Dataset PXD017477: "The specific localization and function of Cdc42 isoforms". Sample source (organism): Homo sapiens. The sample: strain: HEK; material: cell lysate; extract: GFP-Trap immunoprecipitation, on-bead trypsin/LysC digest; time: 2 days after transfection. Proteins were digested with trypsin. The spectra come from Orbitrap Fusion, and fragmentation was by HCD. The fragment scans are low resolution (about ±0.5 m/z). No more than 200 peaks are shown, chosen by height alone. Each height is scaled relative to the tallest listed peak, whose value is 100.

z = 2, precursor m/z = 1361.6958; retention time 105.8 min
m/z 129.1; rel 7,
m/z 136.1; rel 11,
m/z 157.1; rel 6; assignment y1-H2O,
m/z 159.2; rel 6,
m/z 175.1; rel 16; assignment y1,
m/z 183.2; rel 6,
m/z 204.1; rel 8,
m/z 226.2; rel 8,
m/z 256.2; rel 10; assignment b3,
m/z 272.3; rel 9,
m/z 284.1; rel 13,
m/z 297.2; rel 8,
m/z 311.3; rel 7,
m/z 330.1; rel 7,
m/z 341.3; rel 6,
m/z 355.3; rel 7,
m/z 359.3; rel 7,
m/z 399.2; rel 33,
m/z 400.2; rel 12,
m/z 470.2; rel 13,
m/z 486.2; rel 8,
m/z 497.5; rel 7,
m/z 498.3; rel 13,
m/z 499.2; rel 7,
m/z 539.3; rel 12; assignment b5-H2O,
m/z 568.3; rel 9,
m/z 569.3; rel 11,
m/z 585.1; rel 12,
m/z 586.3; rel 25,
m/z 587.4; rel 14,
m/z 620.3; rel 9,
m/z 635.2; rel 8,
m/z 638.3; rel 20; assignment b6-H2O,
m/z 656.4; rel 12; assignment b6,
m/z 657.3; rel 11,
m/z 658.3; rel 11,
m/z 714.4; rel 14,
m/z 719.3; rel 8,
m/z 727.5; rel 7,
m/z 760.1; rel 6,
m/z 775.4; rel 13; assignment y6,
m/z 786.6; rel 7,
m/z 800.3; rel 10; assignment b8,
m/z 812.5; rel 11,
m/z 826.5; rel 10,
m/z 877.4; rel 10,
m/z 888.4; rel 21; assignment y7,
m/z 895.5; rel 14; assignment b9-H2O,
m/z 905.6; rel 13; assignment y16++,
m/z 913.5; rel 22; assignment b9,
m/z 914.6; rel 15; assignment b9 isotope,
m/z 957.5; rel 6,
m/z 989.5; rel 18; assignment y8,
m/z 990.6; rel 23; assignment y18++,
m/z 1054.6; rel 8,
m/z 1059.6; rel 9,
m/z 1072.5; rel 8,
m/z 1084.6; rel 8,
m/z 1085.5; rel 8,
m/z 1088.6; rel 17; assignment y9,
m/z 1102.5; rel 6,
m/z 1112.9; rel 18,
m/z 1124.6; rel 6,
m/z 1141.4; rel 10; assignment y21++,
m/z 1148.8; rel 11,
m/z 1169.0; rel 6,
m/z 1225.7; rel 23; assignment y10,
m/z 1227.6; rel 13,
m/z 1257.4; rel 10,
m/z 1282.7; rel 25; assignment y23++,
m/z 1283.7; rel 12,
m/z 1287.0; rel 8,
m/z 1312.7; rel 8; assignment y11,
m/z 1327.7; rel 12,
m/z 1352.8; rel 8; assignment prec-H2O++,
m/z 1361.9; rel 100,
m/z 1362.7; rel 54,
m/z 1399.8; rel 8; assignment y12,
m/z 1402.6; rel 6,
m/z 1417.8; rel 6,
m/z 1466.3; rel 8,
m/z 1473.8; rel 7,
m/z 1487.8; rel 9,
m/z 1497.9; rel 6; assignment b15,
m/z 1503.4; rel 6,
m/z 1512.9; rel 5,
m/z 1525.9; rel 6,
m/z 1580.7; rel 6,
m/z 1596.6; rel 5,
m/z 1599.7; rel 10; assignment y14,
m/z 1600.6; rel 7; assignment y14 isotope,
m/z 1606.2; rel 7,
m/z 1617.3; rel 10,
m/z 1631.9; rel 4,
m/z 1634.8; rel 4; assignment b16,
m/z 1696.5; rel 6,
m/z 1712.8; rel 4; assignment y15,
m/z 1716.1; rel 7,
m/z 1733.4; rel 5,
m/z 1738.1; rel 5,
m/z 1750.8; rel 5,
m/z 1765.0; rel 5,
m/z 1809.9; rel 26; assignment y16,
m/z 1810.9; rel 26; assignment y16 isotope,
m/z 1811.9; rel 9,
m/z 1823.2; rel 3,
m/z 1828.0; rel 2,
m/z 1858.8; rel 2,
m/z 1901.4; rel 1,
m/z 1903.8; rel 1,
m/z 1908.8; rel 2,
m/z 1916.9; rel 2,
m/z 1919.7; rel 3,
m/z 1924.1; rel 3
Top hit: ASPWDVSGLPILSSSHVTLGEWVER
Match probability: 0.99
Mods: none | Calculated mass: 2721.3762 Da | Mass error: +0.3 ppm | Share of listed intensity explained: 33% | Bond coverage: 17 of 24 | Neutral mass: 2721.377 Da | Stretches of unproven order: A1-S2, D5-V6, L12-S13, G20-E24